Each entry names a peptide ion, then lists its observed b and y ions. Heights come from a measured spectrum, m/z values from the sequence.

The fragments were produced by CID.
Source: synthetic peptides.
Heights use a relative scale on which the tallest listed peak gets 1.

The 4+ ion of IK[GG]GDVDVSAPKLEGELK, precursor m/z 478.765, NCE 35
260.197 / 0.04 [y2+]
314.177 / 0.01 [b5++]
356.229 / 0.01 [b2+]
357.873 / 0.06 [y10+++]
371.690 / 0.17 [b6++]
389.239 / 0.01 [y3+]
390.896 / 0.14 [y11+++]
408.745 / 0.06 [y7++]
413.251 / 0.01 [b3+]
421.224 / 0.39 [b7++]
429.238 / 0.07 [y12+++]
446.261 / 0.07 [y4+]
457.271 / 0.22 [y8++]
462.261 / 0.02 [y13+++]
464.740 / 0.11 [b8++]
492.790 / 0.27 [y9++]
500.259 / 0.03 [b9++]
519.610 / 0.01 [y15+++]
528.278 / 0.03 [b4+]
536.306 / 1.00 [y10++]
575.304 / 0.06 [y5+]
585.840 / 0.10 [y11++]
600.323 / 0.04 [y16+++]
612.833 / 0.01 [b11++]
627.346 / 0.05 [b5+]
643.354 / 0.07 [y12++]
688.388 / 0.06 [y6+]
742.373 / 0.24 [b6+]
778.912 / 0.01 [y15++]
816.483 / 0.02 [y7+]
841.441 / 0.02 [b7+]

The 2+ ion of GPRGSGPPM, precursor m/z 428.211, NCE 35
155.081 / 0.01 [b2+]
247.111 / 0.47 [y2+]
305.159 / 0.54 [b7++]
311.183 / 0.04 [b3+]
344.164 / 0.24 [y3+]
351.174 / 0.01 [y7++]
353.685 / 1.00 [b8++]
368.204 / 0.02 [b4+]
401.185 / 0.10 [y4+]
455.236 / 0.10 [b5+]
512.258 / 0.42 [b6+]
545.239 / 0.02 [y6+]
609.310 / 0.58 [b7+]

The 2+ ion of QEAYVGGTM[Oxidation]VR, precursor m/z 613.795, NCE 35
258.108 / 0.05 [b2+]
274.187 / 0.02 [y2+]
329.146 / 0.06 [b3+]
368.195 / 0.02 [y7++]
421.223 / 0.05 [y3+]
449.726 / 0.05 [y8++]
485.245 / 0.03 [y9++]
492.209 / 0.06 [b4+]
522.270 / 0.04 [y4+]
549.766 / 0.02 [y10++]
579.292 / 0.15 [y5+]
591.277 / 0.19 [b5+]
636.313 / 1.00 [y6+]
648.299 / 0.03 [b6+]
705.320 / 0.01 [b7+]
735.382 / 0.42 [y7+]
898.445 / 0.10 [y8+]
969.482 / 0.14 [y9+]

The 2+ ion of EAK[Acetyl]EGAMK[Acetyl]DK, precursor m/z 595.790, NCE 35
262.140 / 0.32 [y2+]
371.193 / 0.15 [b3+]
432.245 / 0.52 [y3+]
495.750 / 0.47 [y8++]
500.235 / 0.06 [b4+]
531.268 / 0.04 [y9++]
557.257 / 0.02 [b5+]
563.286 / 0.62 [y4+]
628.294 / 0.05 [b6+]
634.323 / 0.17 [y5+]
691.344 / 1.00 [y6+]
759.334 / 0.06 [b7+]
820.387 / 0.92 [y7+]
929.440 / 0.10 [b8+]
990.492 / 0.04 [y8+]
1044.467 / 0.04 [b9+]
1061.530 / 0.01 [y9+]

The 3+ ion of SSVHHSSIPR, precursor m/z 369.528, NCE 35
175.071 / 0.26 [b2+]
272.172 / 0.41 [y2+]
274.140 / 0.13 [b3+]
280.164 / 0.08 [y5++]
318.148 / 0.13 [b6++]
348.693 / 0.31 [y6++]
361.664 / 0.05 [b7++]
385.256 / 0.15 [y3+]
411.199 / 0.03 [b4+]
417.222 / 0.95 [y7++]
418.206 / 0.59 [b8++]
466.733 / 1.00 [b9++]
472.288 / 0.21 [y4+]
510.273 / 0.62 [y9++]
548.258 / 0.13 [b5+]
559.320 / 0.21 [y5+]
696.379 / 0.15 [y6+]

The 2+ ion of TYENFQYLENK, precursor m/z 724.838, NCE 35
261.156 / 0.21 [y2+]
265.118 / 0.36 [b2+]
333.676 / 0.02 [y5++]
390.198 / 0.38 [y3+]
394.161 / 0.21 [b3+]
397.706 / 0.05 [y6++]
471.240 / 0.07 [y7++]
503.282 / 0.60 [y4+]
508.204 / 0.17 [b4+]
528.261 / 0.10 [y8++]
592.783 / 0.33 [y9++]
655.272 / 0.40 [b5+]
666.346 / 0.88 [y5+]
674.314 / 0.24 [y10++]
783.331 / 0.21 [b6+]
794.404 / 0.50 [y6+]
941.473 / 0.45 [y7+]
946.394 / 0.26 [b7+]
1055.516 / 0.69 [y8+]
1059.478 / 0.26 [b8+]
1184.558 / 1.00 [y9+]
1188.521 / 0.19 [b9+]
1302.564 / 0.10 [b10+]

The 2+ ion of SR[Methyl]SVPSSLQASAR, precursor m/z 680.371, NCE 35
246.156 / 0.01 [y2+]
258.156 / 0.05 [b2+]
323.188 / 0.02 [y6++]
333.188 / 0.02 [y3+]
345.188 / 0.06 [b3+]
366.704 / 0.01 [y7++]
404.225 / 0.05 [y4+]
410.220 / 0.02 [y8++]
414.732 / 0.04 [b8++]
444.257 / 0.09 [b4+]
458.746 / 0.08 [y9++]
478.762 / 0.01 [b9++]
508.280 / 0.03 [y10++]
514.280 / 0.04 [b10++]
532.284 / 0.10 [y5+]
541.309 / 0.11 [b5+]
551.796 / 0.01 [y11++]
557.796 / 0.37 [b11++]
593.315 / 0.07 [b12++]
628.341 / 0.13 [b6+]
636.855 / 0.03 [y12++]
645.368 / 0.06 [y6+]
715.373 / 0.06 [b7+]
732.400 / 0.06 [y7+]
819.432 / 0.06 [y8+]
828.457 / 0.11 [b8+]
916.485 / 1.00 [y9+]
956.516 / 0.15 [b9+]
1015.553 / 0.20 [y10+]
1027.553 / 0.13 [b10+]
1102.585 / 0.44 [y11+]
1114.585 / 0.07 [b11+]
1185.622 / 0.15 [b12+]

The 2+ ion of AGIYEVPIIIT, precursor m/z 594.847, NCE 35
233.150 / 0.09 [y2+]
242.150 / 0.02 [b3+]
346.234 / 0.04 [y3+]
405.213 / 0.02 [b4+]
459.318 / 0.02 [y4+]
534.256 / 0.28 [b5+]
556.370 / 1.00 [y5+]
633.324 / 0.91 [b6+]
655.439 / 0.27 [y6+]
784.482 / 0.03 [y7+]
843.461 / 0.10 [b8+]
947.545 / 0.02 [y8+]
956.545 / 0.48 [b9+]
1069.629 / 0.20 [b10+]

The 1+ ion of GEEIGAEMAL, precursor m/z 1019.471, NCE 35
463.222 / 0.01 [y4+]
557.257 / 0.05 [b6+]
591.281 / 0.03 [y6+]
686.299 / 0.19 [b7+]
704.365 / 0.11 [y7+]
817.340 / 0.41 [b8+]
833.407 / 0.05 [y8+]
888.377 / 1.00 [b9+]

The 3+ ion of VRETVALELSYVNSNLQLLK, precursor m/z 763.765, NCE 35
243.637 / 0.01 [b4++]
260.197 / 0.05 [y2+]
328.690 / 0.02 [b6++]
373.281 / 0.12 [y3+]
385.219 / 0.04 [b3+]
449.753 / 0.04 [b8++]
465.274 / 0.02 [y8++]
486.267 / 0.02 [b4+]
501.340 / 0.31 [y4+]
506.295 / 0.12 [b9++]
514.809 / 0.06 [y9++]
549.811 / 0.11 [b10++]
585.336 / 0.04 [b5+]
596.340 / 0.11 [y10++]
614.424 / 0.16 [y5+]
631.343 / 0.27 [b11++]
639.856 / 0.05 [y11++]
656.373 / 0.04 [b6+]
680.877 / 0.39 [b12++]
696.398 / 0.08 [y12++]
728.466 / 0.33 [y6+]
737.899 / 0.39 [b13++]
769.457 / 0.04 [b7+]
781.415 / 0.10 [b14++]
815.499 / 0.22 [y7+]
817.462 / 0.05 [y14++]
838.436 / 0.15 [b15++]
852.980 / 0.06 [y15++]
894.978 / 0.22 [b16++]
898.499 / 0.13 [b8+]
902.514 / 0.05 [y16++]
929.541 / 0.54 [y8+]
953.038 / 0.03 [y17++]
959.007 / 0.45 [b17++]
1011.583 / 0.20 [b9+]
1015.549 / 0.42 [b18++]
1017.560 / 0.04 [y18++]
1028.610 / 0.44 [y9+]
1072.092 / 1.00 [b19++]
1098.615 / 0.13 [b10+]
1191.673 / 0.08 [y10+]
1261.679 / 0.06 [b11+]
1278.705 / 0.03 [y11+]
1360.747 / 0.02 [b12+]

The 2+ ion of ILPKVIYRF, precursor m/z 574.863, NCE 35
227.175 / 0.03 [b2+]
276.199 / 0.05 [b5++]
299.671 / 0.01 [y4++]
413.253 / 0.02 [y6++]
461.779 / 1.00 [y7++]
485.251 / 0.03 [y3+]
492.324 / 0.06 [b8++]
518.321 / 0.05 [y8++]
551.392 / 0.02 [b5+]
598.335 / 0.07 [y4+]
697.403 / 0.15 [y5+]
825.498 / 0.02 [y6+]
922.551 / 0.14 [y7+]

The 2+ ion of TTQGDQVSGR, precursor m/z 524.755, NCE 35
175.119 / 0.04 [y1+]
203.103 / 0.11 [b2+]
232.140 / 0.04 [y2+]
319.172 / 0.22 [y3+]
331.161 / 0.04 [b3+]
359.678 / 0.04 [y7++]
388.183 / 0.04 [b4+]
418.241 / 0.13 [y4+]
423.707 / 1.00 [y8++]
474.231 / 0.13 [y9++]
503.210 / 0.48 [b5+]
546.299 / 0.07 [y5+]
631.268 / 0.09 [b6+]
661.326 / 0.09 [y6+]
718.348 / 0.43 [y7+]
730.337 / 0.11 [b7+]
817.369 / 0.04 [b8+]
846.406 / 0.33 [y8+]
874.390 / 0.04 [b9+]